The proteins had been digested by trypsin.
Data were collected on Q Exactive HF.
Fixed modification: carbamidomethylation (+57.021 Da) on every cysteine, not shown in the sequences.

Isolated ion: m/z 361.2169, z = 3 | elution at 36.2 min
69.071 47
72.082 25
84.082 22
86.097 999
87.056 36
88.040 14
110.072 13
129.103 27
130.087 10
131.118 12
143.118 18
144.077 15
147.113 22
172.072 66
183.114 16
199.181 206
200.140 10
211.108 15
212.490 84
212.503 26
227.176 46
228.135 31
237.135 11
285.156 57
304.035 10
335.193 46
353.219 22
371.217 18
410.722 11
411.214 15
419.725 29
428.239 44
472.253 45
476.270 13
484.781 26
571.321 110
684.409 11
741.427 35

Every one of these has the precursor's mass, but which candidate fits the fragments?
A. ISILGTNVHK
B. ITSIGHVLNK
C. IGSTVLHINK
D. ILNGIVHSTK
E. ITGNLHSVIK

Best fit: D

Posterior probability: 99%
Ions assigned: 147.113 y1; 335.193 y3; 472.253 y4; 571.321 y5; 684.409 y6; 741.427 y7; 371.217 y7²⁺; 428.239 y8²⁺; 484.781 y9²⁺; 227.176 b2; 129.103 y1-H2O; 130.087 y1-NH3; 419.725 y8-NH3²⁺; 476.270 y9-NH3²⁺; 199.181 a2; 144.077 NG-CO internal; 172.072 NG internal; 200.140 LN-CO internal; 228.135 LN internal; 237.135 VH internal; 285.156 LNG internal; 72.082 immonium V; 84.082 immonium K-NH3; 86.097 immonium L/I; 87.056 immonium N; 110.072 immonium H